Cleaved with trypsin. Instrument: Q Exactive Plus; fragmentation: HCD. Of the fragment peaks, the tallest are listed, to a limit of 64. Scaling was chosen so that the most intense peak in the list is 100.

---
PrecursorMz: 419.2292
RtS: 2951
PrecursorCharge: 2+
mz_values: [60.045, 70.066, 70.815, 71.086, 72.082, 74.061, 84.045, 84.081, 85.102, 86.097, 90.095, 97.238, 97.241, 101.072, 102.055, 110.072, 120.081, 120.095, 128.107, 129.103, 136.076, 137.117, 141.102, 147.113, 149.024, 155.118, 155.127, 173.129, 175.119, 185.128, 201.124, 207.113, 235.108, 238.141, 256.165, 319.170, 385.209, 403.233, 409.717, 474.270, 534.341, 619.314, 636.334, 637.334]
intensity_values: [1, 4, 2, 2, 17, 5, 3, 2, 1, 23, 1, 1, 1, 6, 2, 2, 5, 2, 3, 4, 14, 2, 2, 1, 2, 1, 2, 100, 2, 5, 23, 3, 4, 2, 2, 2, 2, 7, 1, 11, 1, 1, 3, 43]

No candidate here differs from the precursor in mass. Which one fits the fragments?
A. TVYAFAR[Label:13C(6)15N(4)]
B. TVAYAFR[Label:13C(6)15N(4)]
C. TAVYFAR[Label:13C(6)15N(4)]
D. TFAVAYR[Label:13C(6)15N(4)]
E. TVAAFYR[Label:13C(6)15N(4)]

Selected: A, TVYAFAR[Label:13C(6)15N(4)]. Matched ions (b and y): 7 for A, 5 for B, 3 for C, 1 for D and 4 for E.

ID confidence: confident, 99%
Ion assignments: V immonium = 72.082, a_1 = 74.061, F immonium = 120.081, Y immonium = 136.076, a_2 = 173.129, y_1 = 185.128, b_2 = 201.124, int YA-CO = 207.113, int YA = 235.108, y_2 = 256.165, y_5^2 = 319.170, y_3 = 403.233, y_4 = 474.270, y_5 = 637.334